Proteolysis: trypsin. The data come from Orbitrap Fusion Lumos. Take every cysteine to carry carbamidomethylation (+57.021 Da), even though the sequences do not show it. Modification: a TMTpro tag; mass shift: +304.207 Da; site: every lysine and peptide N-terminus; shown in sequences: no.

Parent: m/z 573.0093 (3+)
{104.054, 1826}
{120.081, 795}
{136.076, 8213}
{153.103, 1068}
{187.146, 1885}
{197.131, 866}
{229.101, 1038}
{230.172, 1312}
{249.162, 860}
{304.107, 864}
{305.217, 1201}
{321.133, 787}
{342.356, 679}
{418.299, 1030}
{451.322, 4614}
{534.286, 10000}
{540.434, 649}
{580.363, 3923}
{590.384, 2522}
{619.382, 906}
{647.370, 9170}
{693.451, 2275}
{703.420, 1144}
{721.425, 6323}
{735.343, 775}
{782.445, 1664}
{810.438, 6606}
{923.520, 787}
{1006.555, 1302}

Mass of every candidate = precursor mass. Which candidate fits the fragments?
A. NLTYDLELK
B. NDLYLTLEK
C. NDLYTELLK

The answer is NDLYLTLEK, option B.

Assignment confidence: 99%
Fragment annotation:
136.076 immonium Y
305.217 cleaved tag
451.322 y1
534.286 b2
580.363 y2
619.382 a3
647.370 b3
693.451 y3
782.445 a4
810.438 b4
923.520 b5
1006.555 b6-H2O